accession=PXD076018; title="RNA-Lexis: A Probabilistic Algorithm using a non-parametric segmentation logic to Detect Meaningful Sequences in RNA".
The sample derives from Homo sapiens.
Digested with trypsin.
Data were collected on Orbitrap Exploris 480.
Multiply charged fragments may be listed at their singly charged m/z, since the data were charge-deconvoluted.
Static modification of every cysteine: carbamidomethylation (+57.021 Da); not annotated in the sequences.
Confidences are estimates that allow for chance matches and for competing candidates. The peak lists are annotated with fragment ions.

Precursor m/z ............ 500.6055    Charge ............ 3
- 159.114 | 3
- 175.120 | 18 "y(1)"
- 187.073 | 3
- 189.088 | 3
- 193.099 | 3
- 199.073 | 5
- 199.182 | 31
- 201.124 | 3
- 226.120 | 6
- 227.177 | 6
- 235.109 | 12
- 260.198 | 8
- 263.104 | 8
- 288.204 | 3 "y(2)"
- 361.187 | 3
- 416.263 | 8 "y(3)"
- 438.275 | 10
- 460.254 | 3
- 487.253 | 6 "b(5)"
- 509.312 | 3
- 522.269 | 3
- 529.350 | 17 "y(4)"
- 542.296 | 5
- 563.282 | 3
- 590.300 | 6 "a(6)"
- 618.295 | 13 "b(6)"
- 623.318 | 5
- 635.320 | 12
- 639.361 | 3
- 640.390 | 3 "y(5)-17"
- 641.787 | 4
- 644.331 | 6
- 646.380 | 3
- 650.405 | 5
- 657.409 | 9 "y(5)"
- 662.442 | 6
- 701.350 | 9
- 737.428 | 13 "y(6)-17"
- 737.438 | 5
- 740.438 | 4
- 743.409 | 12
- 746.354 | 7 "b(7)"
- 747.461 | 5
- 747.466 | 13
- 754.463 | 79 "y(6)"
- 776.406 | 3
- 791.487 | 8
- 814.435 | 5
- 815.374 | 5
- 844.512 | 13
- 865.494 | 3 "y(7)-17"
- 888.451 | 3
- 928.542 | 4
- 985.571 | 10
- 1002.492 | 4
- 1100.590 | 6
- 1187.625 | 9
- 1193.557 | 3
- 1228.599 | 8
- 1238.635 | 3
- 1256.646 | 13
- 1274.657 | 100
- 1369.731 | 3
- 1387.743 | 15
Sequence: TKEAGMQPQLQIR
Probability: 0.99
Alternatives: none in contention
Mass error: +1.4 ppm | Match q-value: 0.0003